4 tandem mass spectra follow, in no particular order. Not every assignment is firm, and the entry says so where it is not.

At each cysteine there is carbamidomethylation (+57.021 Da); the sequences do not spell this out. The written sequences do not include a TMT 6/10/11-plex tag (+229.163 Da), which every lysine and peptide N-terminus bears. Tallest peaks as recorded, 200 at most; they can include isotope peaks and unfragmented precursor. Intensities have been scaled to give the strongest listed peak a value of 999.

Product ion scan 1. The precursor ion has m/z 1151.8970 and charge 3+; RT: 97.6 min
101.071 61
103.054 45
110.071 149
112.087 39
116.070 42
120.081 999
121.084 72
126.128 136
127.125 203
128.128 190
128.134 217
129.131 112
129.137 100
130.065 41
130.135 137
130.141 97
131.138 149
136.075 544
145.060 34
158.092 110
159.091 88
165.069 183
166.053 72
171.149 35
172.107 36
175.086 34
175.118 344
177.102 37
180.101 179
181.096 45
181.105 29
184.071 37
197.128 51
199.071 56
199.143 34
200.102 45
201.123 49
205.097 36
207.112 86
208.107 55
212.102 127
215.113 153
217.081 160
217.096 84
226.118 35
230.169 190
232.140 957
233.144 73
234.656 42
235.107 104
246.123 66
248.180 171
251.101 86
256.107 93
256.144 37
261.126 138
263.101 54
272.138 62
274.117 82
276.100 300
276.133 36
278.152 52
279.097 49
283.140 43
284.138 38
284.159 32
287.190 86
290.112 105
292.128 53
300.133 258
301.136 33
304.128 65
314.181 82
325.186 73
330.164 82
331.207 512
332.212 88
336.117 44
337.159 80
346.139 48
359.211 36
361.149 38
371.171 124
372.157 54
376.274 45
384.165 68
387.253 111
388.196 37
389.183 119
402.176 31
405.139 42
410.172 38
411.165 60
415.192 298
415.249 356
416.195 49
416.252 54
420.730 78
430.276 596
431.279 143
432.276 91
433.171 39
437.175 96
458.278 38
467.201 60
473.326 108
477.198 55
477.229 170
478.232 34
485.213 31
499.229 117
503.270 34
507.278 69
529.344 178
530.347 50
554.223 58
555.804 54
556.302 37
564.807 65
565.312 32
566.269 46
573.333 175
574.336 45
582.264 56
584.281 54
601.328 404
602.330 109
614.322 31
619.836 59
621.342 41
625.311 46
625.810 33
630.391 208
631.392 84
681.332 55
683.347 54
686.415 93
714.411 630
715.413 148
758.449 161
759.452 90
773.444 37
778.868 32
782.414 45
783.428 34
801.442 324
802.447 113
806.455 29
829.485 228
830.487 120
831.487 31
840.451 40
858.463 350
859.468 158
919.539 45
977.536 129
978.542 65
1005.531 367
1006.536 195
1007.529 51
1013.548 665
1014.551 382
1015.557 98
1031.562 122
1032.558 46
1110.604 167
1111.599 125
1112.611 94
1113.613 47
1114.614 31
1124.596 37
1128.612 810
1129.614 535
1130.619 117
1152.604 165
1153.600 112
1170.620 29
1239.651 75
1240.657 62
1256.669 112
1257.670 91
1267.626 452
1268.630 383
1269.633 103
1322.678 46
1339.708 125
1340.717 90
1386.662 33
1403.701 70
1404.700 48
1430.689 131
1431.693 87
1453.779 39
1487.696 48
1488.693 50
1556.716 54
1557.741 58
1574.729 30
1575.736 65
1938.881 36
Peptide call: GQWLSGFFDYGSFSEIM[+15.9949]QPW[+15.9949]AQTVVVGR
Estimated confidence: fairly high
Formula: C157[13C]4H230N37[15N]O45S
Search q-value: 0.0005
Interpreted peaks:
* 120.081 = imm F
* 232.140 = y2
* 1128.612 = y10
* 1013.548 = y9-H2O
* 714.411 = b4
* 430.276 = y4
* 136.075 = imm Y
* 1129.614 = y10 iso1
* 331.207 = y3
* 1267.626 = b9
* 601.328 = b3
* 1268.630 = b9 iso1
* 1014.551 = y9-H2O iso1
* 1005.531 = b7
* 415.249 = b2
* 858.463 = b6
* 175.118 = y1
* 801.442 = b5
* 276.100 = M[+15.9949]Q internal
* 300.133 = PW[+15.9949] internal
* 829.485 = y8
* 128.134 = tag reporter
* 630.391 = y6
* 127.125 = tag reporter
* 1006.536 = b7 iso1
* 230.169 = whole tag
* 128.128 = tag reporter
* 529.344 = y5
* 573.333 = a3
* 477.229 = FSEI internal
* 1110.604 = y10-H2O
* 758.449 = y7
* 217.081 = SE internal
* 859.468 = b6 iso1
* 215.113 = y2-NH3
* 131.138 = tag reporter
* 715.413 = b4 iso1
* 431.279 = y4 iso1
* 261.126 = IM[+15.9949] internal
* 130.135 = tag reporter
* 126.128 = tag reporter
* 1430.689 = b10
* 977.536 = a7
* 1339.708 = y12-CH4SO
* 1111.599 = y10-H2O iso1
* 371.171 = PW[+15.9949]A internal
* 1031.562 = y9
* 830.487 = y8 iso1
* 389.183 = IM[+15.9949]Q internal
* 1130.619 = y10 iso2
* 499.229 = QPW[+15.9949]A internal
* 802.447 = b5 iso1
* 1256.669 = y11
* 129.131 = tag reporter
* 387.253 = a2
* 158.092 = y1-NH3
* 602.330 = b3 iso1
* 235.107 = SF internal
* 1269.633 = b9 iso2
* 129.137 = tag reporter
* 1015.557 = y9-H2O iso2
* 130.141 = tag reporter
* 1112.611 = y10-H2O iso2
* 686.415 = a4
* 1257.670 = y11 iso1
* 1340.717 = y12-CH4SO iso1
* 759.452 = y7 iso1
* 332.212 = y3 iso1
* 159.091 = imm W
* 1431.693 = b10 iso1
* 207.112 = SF-CO internal
* 251.101 = DY-CO internal
* 287.190 = b1
* 631.392 = y6 iso1
* 217.096 = SF-H2O internal
* 314.181 = y3-NH3
* 330.164 = SEI internal
* 274.117 = W[+15.9949]A internal
* 1239.651 = y11-NH3
* 233.144 = y2 iso1
* 121.084 = imm F iso1
* 1403.701 = y12
* 507.278 = y9-H2O++
* 246.123 = W[+15.9949]A-CO internal
* 978.542 = a7 iso1
* 1575.736 = y27-NH3++
* 564.807 = y10++
* 272.138 = PW[+15.9949]-CO internal
* 1240.657 = y11-NH3 iso1
* 101.071 = imm Q
* 619.836 = y11-H2O++
* 199.071 = SE-H2O internal
* 477.198 = SEIM[+15.9949] internal
* 263.101 = FD internal
* 416.252 = b2 iso1
* 555.804 = y10-H2O++
* 292.128 = SGF internal
* 530.347 = y5 iso1
* 279.097 = DY internal
* 201.123 = LS internal
* 1404.700 = y12 iso1
* 1113.613 = y10-H2O iso3
* 1032.558 = y9 iso1
* 574.336 = a3 iso1
* 200.102 = AQ internal
* 336.117 = DYG internal
* 840.451 = b6-H2O
* 112.087 = imm R-NH3
* 410.172 = FFD internal
* 556.302 = y10-H2O++ iso1
* 773.444 = a5
* 177.102 = GF-CO internal
* 172.107 = AQ-CO internal
* 205.097 = GF internal
* 226.118 = QP internal
* 171.149 = VV-CO internal
* 478.232 = FSEI internal iso1
* 145.060 = SG internal
* 783.428 = b5-H2O
* 199.143 = VV internal
* 301.136 = PW[+15.9949] internal iso1
* 565.312 = y10++ iso1
* 831.487 = y8 iso2
* 402.176 = W[+15.9949]AQ internal
* 1574.729 = b12

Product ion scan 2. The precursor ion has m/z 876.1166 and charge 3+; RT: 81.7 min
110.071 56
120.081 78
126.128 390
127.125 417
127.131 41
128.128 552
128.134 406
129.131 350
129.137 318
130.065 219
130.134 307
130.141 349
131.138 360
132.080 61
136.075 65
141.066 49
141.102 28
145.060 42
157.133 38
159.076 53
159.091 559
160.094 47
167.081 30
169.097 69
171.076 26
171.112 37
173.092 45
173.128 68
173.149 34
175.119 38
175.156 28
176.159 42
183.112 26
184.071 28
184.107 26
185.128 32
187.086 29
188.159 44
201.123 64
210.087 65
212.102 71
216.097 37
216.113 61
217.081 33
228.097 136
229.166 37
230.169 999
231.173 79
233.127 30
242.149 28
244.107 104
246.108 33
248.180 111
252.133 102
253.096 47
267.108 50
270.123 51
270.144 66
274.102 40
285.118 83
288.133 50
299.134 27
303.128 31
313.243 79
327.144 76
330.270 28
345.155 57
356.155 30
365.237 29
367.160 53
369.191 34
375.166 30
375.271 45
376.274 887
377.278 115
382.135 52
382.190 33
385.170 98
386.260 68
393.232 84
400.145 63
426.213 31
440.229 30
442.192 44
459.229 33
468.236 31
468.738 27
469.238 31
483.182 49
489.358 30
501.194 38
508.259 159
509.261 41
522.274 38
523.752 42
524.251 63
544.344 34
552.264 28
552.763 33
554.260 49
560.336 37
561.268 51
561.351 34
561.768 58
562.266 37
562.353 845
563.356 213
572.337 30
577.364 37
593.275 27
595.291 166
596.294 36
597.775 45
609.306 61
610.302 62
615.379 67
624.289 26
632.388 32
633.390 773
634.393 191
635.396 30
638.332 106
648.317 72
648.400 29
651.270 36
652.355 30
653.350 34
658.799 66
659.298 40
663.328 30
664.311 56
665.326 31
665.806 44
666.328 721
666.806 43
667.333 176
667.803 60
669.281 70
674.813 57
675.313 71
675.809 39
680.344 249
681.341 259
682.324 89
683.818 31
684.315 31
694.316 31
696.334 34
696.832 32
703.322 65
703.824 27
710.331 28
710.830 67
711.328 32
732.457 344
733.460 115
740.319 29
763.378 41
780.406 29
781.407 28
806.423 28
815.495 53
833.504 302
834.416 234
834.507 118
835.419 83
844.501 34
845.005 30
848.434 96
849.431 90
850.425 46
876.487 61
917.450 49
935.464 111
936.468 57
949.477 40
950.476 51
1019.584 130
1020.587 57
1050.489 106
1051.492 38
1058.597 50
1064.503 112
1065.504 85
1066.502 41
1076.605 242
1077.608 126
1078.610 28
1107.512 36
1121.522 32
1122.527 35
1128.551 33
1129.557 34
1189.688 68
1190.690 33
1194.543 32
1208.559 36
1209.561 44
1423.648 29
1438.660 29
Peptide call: no confident match

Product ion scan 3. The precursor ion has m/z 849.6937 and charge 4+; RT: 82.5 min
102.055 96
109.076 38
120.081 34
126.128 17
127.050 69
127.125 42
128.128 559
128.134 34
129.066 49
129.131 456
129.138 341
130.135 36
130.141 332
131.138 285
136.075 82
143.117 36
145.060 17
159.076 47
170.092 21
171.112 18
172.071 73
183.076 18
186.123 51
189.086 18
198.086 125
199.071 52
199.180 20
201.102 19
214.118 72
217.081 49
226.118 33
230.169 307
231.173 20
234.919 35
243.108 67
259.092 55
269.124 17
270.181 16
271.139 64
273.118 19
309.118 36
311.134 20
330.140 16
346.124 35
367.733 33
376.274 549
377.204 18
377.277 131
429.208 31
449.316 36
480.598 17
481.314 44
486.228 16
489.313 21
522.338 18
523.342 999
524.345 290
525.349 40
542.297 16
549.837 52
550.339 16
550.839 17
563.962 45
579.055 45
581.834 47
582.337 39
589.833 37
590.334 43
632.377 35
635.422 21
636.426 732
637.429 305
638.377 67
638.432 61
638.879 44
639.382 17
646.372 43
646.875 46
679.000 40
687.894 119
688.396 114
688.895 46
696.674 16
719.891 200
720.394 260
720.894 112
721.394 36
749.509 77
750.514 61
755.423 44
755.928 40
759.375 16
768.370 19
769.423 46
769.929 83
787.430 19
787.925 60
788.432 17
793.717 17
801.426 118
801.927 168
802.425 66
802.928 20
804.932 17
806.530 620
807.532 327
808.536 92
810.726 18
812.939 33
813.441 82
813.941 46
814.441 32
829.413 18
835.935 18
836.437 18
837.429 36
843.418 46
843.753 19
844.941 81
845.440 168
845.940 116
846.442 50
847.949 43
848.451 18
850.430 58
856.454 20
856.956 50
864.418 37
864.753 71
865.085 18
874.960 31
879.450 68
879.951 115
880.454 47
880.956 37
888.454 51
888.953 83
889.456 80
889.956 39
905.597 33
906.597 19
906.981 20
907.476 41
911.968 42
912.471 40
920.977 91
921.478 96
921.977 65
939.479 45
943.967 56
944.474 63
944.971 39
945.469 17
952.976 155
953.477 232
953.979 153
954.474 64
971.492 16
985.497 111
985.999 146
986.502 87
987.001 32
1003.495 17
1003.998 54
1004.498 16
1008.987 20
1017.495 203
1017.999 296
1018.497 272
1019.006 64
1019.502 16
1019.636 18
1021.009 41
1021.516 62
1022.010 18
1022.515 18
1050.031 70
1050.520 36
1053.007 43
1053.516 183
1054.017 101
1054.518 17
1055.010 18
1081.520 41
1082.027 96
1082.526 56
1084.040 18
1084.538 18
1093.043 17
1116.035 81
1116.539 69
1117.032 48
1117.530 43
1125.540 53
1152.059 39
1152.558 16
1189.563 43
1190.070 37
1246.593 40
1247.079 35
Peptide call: MKPLWIMY[+79.9663]SSEEAGSAGNVGIIFK
Estimated confidence: fairly high
Formula: C144[13C]12H247N31[15N]3O43PS2
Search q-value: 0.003
Interpreted peaks:
* 523.342 = y2
* 636.426 = y3
* 806.530 = y5
* 128.128 = tag reporter
* 376.274 = y1
* 129.131 = tag reporter
* 129.138 = tag reporter
* 130.141 = tag reporter
* 807.532 = y5 iso1
* 230.169 = whole tag
* 637.429 = y3 iso1
* 1017.999 = b12++ iso1
* 524.345 = y2 iso1
* 131.138 = tag reporter
* 1018.497 = b12++ iso2
* 953.477 = b11++ iso1
* 1017.495 = b12++
* 801.927 = y14-H2O++
* 845.440 = prec-NH3++++
* 952.976 = b11++
* 953.979 = b11++ iso2
* 377.277 = y1 iso1
* 801.426 = b8++
* 879.951 = b10-H2O++ iso1
* 1082.027 = b14++ iso1
* 102.055 = imm E
* 808.536 = y5 iso2
* 888.953 = b10++ iso1
* 136.075 = imm Y
* 1116.035 = b15-H2O++
* 844.941 = b9++
* 889.456 = b10++ iso2
* 749.509 = y4
* 172.071 = GN internal
* 214.118 = NV internal
* 1116.539 = b15-H2O++ iso1
* 127.050 = GS-H2O internal
* 879.450 = b10-H2O++
* 243.108 = AGN internal
* 802.425 = y14-H2O++ iso1
* 954.474 = b11++ iso3
* 271.139 = GNV internal
* 1019.006 = b12++ iso3
* 944.474 = b11-H2O++ iso1
* 638.432 = y3 iso2
* 750.514 = y4 iso1
* 943.967 = b11-H2O++
* 1082.526 = b14++ iso2
* 259.092 = EE internal
* 199.071 = SE-H2O internal
* 186.123 = NV-CO internal
* 888.454 = b10++
* 217.081 = SE internal
* 129.066 = AG internal
* 1117.032 = b15-H2O++ iso2
* 880.454 = b10-H2O++ iso2
* 159.076 = SA internal
* 646.875 = y11++ iso1
* 1117.530 = b15-H2O++ iso3
* 646.372 = y11++
* 1053.007 = b13++
* 127.125 = tag reporter
* 1081.520 = b14++
* 525.349 = y2 iso2
* 944.971 = b11-H2O++ iso2
* 889.956 = b10++ iso3
* 880.956 = b10-H2O++ iso3
* 143.117 = GI-CO internal
* 130.135 = tag reporter
* 346.124 = SEE internal
* 120.081 = imm F
* 128.134 = tag reporter
* 905.597 = y6
* 802.928 = y14-H2O++ iso2
* 1008.987 = b12-NH3++
* 231.173 = whole tag iso1
* 906.597 = y6 iso1
* 273.118 = GSAG internal
* 1019.636 = y7
* 189.086 = SE-CO internal
* 835.935 = b9-H2O++
* 836.437 = b9-H2O++ iso1
* 171.112 = GI internal
* 126.128 = tag reporter
* 145.060 = GS internal
* 945.469 = b11-H2O++ iso3
* 270.181 = VGI internal
* 330.140 = SAGN internal

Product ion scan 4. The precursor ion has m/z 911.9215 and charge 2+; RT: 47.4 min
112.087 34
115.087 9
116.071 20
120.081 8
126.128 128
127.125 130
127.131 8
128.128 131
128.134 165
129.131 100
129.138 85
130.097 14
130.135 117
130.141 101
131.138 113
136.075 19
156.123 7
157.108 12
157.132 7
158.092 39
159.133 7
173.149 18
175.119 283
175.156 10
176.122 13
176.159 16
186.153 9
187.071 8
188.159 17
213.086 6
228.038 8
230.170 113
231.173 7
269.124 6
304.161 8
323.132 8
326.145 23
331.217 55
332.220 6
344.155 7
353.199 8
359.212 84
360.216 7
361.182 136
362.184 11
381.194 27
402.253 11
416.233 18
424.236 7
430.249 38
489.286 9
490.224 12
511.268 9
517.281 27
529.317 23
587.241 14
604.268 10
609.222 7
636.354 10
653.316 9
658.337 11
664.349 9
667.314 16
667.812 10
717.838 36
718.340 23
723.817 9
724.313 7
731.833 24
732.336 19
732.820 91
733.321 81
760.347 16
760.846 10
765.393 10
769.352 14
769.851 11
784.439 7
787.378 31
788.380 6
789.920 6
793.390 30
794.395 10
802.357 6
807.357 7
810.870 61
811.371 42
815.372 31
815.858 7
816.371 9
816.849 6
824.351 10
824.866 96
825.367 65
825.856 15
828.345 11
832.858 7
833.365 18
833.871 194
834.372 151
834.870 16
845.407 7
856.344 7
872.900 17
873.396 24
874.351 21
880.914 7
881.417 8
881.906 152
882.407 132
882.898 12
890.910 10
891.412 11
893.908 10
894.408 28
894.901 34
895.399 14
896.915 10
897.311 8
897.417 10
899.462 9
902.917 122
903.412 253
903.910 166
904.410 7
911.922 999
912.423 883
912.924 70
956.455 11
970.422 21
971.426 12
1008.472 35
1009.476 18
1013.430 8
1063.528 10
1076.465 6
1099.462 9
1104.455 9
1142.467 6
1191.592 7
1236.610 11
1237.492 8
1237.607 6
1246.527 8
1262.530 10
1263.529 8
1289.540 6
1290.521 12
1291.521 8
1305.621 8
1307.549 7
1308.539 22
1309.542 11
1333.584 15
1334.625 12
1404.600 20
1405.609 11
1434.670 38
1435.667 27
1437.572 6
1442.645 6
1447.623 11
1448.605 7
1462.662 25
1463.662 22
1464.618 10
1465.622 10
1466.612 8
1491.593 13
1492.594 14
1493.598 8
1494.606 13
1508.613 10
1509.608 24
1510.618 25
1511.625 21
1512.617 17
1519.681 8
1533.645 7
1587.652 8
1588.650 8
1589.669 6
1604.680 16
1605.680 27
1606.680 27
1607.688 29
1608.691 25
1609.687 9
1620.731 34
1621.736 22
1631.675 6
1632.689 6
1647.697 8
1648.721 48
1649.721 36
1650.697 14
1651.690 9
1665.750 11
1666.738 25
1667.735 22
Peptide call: EASFEYLQNEGER plus a sodium ion in place of a proton (+21.982 Da), site not determined
Estimated confidence: fairly high
Interpreted peaks:
* 911.922 = prec++
* 912.423 = prec++ iso1
* 175.119 = y1
* 903.412 = prec-NH3++
* 903.910 = prec-NH3++ iso1
* 128.134 = tag reporter
* 361.182 = y3
* 128.128 = tag reporter
* 127.125 = tag reporter
* 126.128 = tag reporter
* 902.917 = prec-H2O++
* 130.135 = tag reporter
* 230.170 = whole tag
* 131.138 = tag reporter
* 130.141 = tag reporter
* 129.131 = tag reporter
* 732.820 = y12++
* 129.138 = tag reporter
* 359.212 = b1
* 733.321 = y12++ iso1
* 912.924 = prec++ iso2
* 331.217 = a1
* 1648.721 = b12
* 158.092 = y1-NH3
* 430.249 = b2
* 1434.670 = a10
* 1649.721 = b12 iso1
* 1008.472 = y8
* 112.087 = imm R-NH3
* 1620.731 = a12
* 815.372 = b5
* 787.378 = a5
* 517.281 = b3
* 1435.667 = a10 iso1
* 1462.662 = b10
* 1621.736 = a12 iso1
* 1463.662 = b10 iso1
* 136.075 = imm Y
* 1009.476 = y8 iso1
* 587.241 = y5-NH3
* 176.122 = y1 iso1
* 157.108 = y1-H2O
* 490.224 = y4
* 402.253 = a2
* 362.184 = y3 iso1
* 636.354 = a4
* 604.268 = y5
* 489.286 = a3
* 723.817 = y12-H2O++
* 816.371 = b5 iso1
* 664.349 = b4
* 1519.681 = b11
* 120.081 = imm F
* 304.161 = y2
* 187.071 = EG internal
* 127.131 = tag reporter
* 724.313 = y12-H2O++ iso1
* 845.407 = y7
* 360.216 = b1 iso1
* 344.155 = y3-NH3
* 231.173 = whole tag iso1
* 904.410 = prec-NH3++ iso2
* 332.220 = a1 iso1
* 788.380 = a5 iso1
* 1142.467 = y9-NH3
* 1289.540 = y10-NH3

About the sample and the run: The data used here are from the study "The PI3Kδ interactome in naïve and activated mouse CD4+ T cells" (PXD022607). The sample derives from Mus musculus. Experimental condition: material: CD4+ T cell blasts; extract: streptavidin affinity purification; mixed: p110δ-AviTag vs control pull-down, unstimulated vs TCR-stimulated. The digesting enzyme was trypsin. The mass spectrometer used was Q Exactive Plus, with HCD as the fragmentation method.